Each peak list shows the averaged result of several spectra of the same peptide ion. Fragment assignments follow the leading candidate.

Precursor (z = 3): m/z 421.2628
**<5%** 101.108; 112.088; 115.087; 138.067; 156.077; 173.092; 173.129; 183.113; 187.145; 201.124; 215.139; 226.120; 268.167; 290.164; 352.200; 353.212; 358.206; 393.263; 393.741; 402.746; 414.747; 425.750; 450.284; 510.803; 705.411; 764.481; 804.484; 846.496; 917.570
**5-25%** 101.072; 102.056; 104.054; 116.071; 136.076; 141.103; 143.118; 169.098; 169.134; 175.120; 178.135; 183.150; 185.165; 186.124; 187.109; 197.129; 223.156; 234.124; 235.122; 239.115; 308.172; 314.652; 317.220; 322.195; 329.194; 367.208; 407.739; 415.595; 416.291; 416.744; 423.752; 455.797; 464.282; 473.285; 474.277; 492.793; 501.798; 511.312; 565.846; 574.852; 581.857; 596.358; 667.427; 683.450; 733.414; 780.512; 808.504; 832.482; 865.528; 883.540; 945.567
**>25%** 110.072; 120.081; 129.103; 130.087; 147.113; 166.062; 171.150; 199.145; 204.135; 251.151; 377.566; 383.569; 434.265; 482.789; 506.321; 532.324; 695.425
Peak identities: 147.113: y1, 204.135: y2, 317.220: y3, 416.291: y4, 683.450: y7, 455.797: y9++, 506.321: y10++, 574.852: y11++, 383.569: y11+++, 251.151: b2, 352.200: b3, 733.414: b7, 367.208: b7++, 846.496: b8, 423.752: b8++, 945.567: b9, 473.285: b9++, 129.103: y1-H2O, 130.087: y1-NH3, 186.124: y2-H2O, 187.109: y2-NH3, 565.846: y11-H2O++, 358.206: b7-H2O++, 414.747: b8-H2O++, 464.282: b9-H2O++, 223.156: a2, 705.411: a7, 917.570: a9, 268.167: internal-PGI, 329.194: internal-TAR, 101.108: imm K, 110.072: imm H, 112.088: imm R-NH3
Likeliest peptide: IHTARPGIVIGK
Probability correct: 99%
Modified residues: none
Formula: C57H100N18O14
Matched intensity: 47%
Protein: Small ribosomal subunit protein uS3 (rpsC, P0A7V3)
Position in protein: 68-79

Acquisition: Derived from Escherichia coli. MS/MS fragmentation: HCD.